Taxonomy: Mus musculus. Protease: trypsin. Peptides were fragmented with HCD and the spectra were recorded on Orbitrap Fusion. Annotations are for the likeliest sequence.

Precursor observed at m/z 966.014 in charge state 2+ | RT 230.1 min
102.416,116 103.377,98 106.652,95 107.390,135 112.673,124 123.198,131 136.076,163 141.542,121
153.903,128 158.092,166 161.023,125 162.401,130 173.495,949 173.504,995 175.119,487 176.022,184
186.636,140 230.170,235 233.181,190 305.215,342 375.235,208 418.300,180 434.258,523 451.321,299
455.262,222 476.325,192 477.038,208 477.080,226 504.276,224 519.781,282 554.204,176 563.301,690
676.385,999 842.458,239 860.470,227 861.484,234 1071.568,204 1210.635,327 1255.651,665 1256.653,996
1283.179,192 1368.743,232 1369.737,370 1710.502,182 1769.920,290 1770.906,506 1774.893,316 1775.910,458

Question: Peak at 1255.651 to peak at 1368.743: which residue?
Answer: The difference is 113.092, which corresponds to leucine or isoleucine (L/I), residue mass 113.084.

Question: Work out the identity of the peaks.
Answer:
175.119	y1
375.235	y3
504.276	y4
1071.568	y9
1255.651	y11
1368.743	y12
434.258	b1
563.301	b2
676.385	b3
860.470	b5
158.092	y1-NH3
842.458	b5-H2O
305.215	whole tag
1256.653	y11 isotope
1369.737	y12 isotope

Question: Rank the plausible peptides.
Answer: [+304.2071]-EELPSPVELEESLR (99%)

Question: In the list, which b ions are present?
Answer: b1, b2, b3 and b5.